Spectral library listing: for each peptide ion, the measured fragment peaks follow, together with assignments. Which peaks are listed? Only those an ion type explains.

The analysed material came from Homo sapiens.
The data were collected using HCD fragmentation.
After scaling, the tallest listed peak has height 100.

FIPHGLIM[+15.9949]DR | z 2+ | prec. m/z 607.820
110.072 27 imm H
120.081 37 imm F
175.119 34 y_1
207.124 19 internal PH-CO
233.165 66 a_2
235.119 89 internal PH
261.160 11 b_2
292.141 7 internal PHG
397.219 26 y_7-CH4SO 2+
405.223 7 internal IPHG
429.218 97 y_7 2+
445.746 24 y_8-CH4SO 2+
468.739 57 y_8-H2O 2+
477.745 76 y_8 2+
550.265 12 y_4
599.354 6 y_5-CH4SO
656.372 66 y_6-CH4SO
663.349 10 y_5
720.370 100 y_6
793.431 14 y_7-CH4SO
857.430 18 y_7
890.483 55 y_8-CH4SO
954.481 42 y_8
How sure: very high

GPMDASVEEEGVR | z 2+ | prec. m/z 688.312
104.053 27 imm M
127.087 84 a_2
155.082 100 b_2
158.093 3 y_1-NH3
175.119 31 y_1
187.072 7 internal DA
187.108 3 internal SV
201.106 16 internal PM-CO
229.101 6 internal PM
247.076 3 internal MD
258.127 3 a_3
259.092 6 internal EE
268.112 13 b_3-H2O
286.122 8 b_3
314.182 3 y_3-NH3
331.209 31 y_3
344.128 29 internal PMD
388.135 3 internal EEE
401.149 21 b_4
460.252 19 y_4
589.294 21 y_5
700.327 7 y_6-H2O
718.338 33 y_6
817.406 29 y_7
904.438 72 y_8
957.461 6 y_9-H2O
975.475 72 y_9
1072.488 3 y_10-H2O
1073.476 7 y_10-NH3
1090.502 76 y_10
1221.543 34 y_11
How sure: very high

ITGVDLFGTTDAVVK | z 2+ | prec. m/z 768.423
120.081 92 imm F
129.103 85 y_1-H2O
130.087 25 y_1-NH3
147.113 52 y_1
187.145 62 a_2
197.129 22 b_2-H2O
201.124 37 internal DL-CO
215.139 59 b_2
229.119 20 internal DL
246.181 33 y_2
254.150 75 b_3-H2O
258.145 24 internal TGV
272.124 37 internal GVD
272.162 30 b_3
373.173 43 internal TGVD
416.287 29 y_4
486.256 27 b_5
790.432 100 y_8
937.502 89 y_9
1050.577 29 y_10
1165.620 49 y_11
1321.691 23 y_13
How sure: very high

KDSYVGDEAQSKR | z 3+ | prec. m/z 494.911
101.071 23 imm Q
102.055 66 imm E
136.075 77 imm Y
173.055 16 internal GD
175.118 57 y_1
223.107 27 internal SY-CO
226.118 14 b_2-H2O
244.129 29 b_2
251.102 20 internal SY
295.174 38 y_5 2+
303.214 14 y_2
348.118 42 internal DSY-H2O
350.690 39 y_6-H2O 2+
359.696 23 y_6 2+
366.129 23 internal DSY
390.244 76 y_3
445.716 33 y_8 2+
489.232 28 parent-NH3 3+
489.566 28 parent-NH3 3+ iso1
518.304 68 y_4
589.341 65 y_5
620.295 20 y_11 2+
677.811 32 y_12 2+
718.385 27 y_6
765.341 33 b_7
833.413 19 y_7
890.430 100 y_8
894.384 23 b_8
989.498 22 y_9
How sure: very high